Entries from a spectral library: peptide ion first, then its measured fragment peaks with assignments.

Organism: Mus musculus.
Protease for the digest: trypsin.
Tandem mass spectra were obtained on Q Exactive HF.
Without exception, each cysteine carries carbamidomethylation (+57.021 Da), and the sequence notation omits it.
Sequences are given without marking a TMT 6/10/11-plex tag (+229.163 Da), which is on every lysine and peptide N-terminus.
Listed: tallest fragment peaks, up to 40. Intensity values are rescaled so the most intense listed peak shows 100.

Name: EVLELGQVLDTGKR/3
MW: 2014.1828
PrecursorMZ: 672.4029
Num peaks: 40
143.118 20
171.113 18
175.119 23 y1
199.072 32
230.114 13
230.170 100 whole tag
301.179 17
313.170 34
331.218 16 a1
345.727 57 y4++
359.213 35 b1
368.686 19
376.276 59
390.201 40
400.211 64
409.216 35
421.733 12
435.730 37
458.281 28 b2
502.283 46
556.276 30
562.356 18
571.366 25 b3
573.357 12
601.352 61
649.388 18 y10-H2O++
690.448 19 y4
700.408 55 b4
716.379 81
736.426 19
741.426 12
799.417 47
813.494 16 b5
817.427 34
833.473 35
870.527 12
888.463 40
930.040 13
959.501 47
998.573 12 b7
Confidence in the match: very strong, 99%

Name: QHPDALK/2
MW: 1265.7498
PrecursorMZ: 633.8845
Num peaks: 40
110.072 35 imm H
155.126 5
158.136 3
159.133 3
173.150 12
175.119 7
176.160 13
186.153 5
188.160 6
213.087 6 int. PD
214.577 6
230.171 95 whole tag
234.135 7
235.119 10 int. HP
247.197 17
284.125 12 int. PDA
330.234 42 a1
332.136 8
357.225 3
358.229 100 b1
376.276 41 y1
446.266 9 y6-H2O++
467.294 38 a2
489.361 16 y2
495.289 45 b2
560.398 59 y3
614.351 5
615.352 6
658.399 8 y4-NH3
675.425 18 y4
707.369 16 b4
772.478 77 y5
778.405 7 b5
863.492 5 a6
891.496 5 b6
909.536 8 y6
1091.603 3
1108.635 10
1109.632 13
1112.646 10
Confidence in the match: very strong, 99%

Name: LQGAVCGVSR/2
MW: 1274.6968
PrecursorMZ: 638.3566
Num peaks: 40
101.072 5 imm Q
110.072 19
112.087 6 imm R-NH3
120.081 5
133.043 5 imm C(cam)
136.076 5
158.093 10 y1-NH3
173.150 6
175.119 28 y1
176.160 6
186.153 6
188.160 11
218.060 4
230.170 100 whole tag
245.124 6 y2-NH3
248.181 4
266.692 9
273.213 6
287.191 4
315.260 12 a1
317.128 7 int. VCG
343.254 14 b1
345.198 8
376.276 24
433.296 5
447.314 9
471.313 9 b2
528.336 9 b3
572.362 5
599.372 23 b4
698.440 10 b5
805.399 10 y8
858.470 5 b6
915.496 12 b7
933.457 12 y9
1046.544 7
1100.559 5
1117.578 11
1118.578 23
1121.590 14
Confidence in the match: very strong, 99%